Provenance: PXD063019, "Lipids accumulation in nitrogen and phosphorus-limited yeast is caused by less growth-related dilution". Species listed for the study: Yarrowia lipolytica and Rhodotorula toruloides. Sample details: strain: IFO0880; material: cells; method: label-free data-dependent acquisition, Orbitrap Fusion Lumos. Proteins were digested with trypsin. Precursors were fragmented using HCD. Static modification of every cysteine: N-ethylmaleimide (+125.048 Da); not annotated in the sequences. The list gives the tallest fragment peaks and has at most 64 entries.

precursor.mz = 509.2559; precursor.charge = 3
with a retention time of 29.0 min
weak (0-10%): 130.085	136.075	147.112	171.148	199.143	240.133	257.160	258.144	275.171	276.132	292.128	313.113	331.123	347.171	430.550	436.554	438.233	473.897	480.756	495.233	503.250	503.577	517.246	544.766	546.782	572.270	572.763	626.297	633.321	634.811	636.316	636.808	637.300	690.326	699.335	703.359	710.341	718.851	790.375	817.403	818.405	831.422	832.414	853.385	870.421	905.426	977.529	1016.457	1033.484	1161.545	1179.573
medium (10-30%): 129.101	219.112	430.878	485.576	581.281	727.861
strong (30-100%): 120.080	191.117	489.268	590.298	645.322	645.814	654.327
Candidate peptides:
1) AFQSDHRFVYQK: very high, 99%
Modifications: none
Elemental formula: C70H100N20O19
Calculated monoisotopic mass: 1524.7474 Da
Precursor mass error: -1.0 ppm
Matched intensity: 79%
Cleavages seen: 9 of 11
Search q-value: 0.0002
Ion assignments: immonium F = 120.080, y1-H2O = 129.101, y1-NH3 = 130.085, immonium Y = 136.075, y1 = 147.112, a2 = 191.117, b2 = 219.112, y2-H2O = 257.160, y2-NH3 = 258.144, y2 = 275.171, int. FQ = 276.132, int. YQ = 292.128, int. QSD-H2O = 313.113, int. QSD = 331.123, b3 = 347.171, y10+++ = 436.554, y3 = 438.233, y7-NH3++ = 480.756, y11+++ = 485.576, y7++ = 489.268, b8++ = 495.233, precursor-H2O+++ = 503.250, precursor-NH3+++ = 503.577, b9++ = 544.766, y8++ = 546.782, y9++ = 590.298, b10++ = 626.297, y10-H2O++ = 645.322, y10-NH3++ = 645.814, y10++ = 654.327, b11++ = 690.326, y11-H2O++ = 718.851, y11++ = 727.861, y7 = 977.529